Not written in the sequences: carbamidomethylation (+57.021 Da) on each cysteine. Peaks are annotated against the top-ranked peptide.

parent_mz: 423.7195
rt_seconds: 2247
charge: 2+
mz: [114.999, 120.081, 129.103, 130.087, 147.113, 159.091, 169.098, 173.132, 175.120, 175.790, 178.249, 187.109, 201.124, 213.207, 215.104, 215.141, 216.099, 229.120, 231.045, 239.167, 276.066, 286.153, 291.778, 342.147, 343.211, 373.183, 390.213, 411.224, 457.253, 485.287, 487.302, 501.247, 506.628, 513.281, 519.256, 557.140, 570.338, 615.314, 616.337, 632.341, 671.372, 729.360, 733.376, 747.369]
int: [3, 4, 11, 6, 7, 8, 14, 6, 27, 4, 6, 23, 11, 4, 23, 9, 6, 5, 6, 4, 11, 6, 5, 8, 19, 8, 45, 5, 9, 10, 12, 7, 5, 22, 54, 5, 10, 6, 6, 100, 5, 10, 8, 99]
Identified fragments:
y1: 175.120
a2: 187.109
DL-CO internal: 201.124
b2: 215.104
SQ internal: 216.099
DL internal: 229.120
y2-NH3: 286.153
y3-NH3: 373.183
y3: 390.213
y4-H2O: 501.247
y4: 519.256
y5-NH3: 615.314
y5: 632.341
y6-H2O: 729.360
y6: 747.369
Sequence: VDLESQR
Probability: 99%
Other possibilities: none close
Formula: C34H59N11O14
Bond coverage: 5 of 6
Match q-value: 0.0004
Taxon: Caenorhabditis elegans
Residues the ladder does not order: S5-Q6

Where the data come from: The sample is from Caenorhabditis elegans. The sample: material: whole body; genotype: wild type; treatment: Pseudomonas lurida MYb11; time: 12 h post L4 (young adult); medium: peptone-free medium plates. The proteins had been digested by trypsin. Instrument: Orbitrap Fusion Lumos, HCD.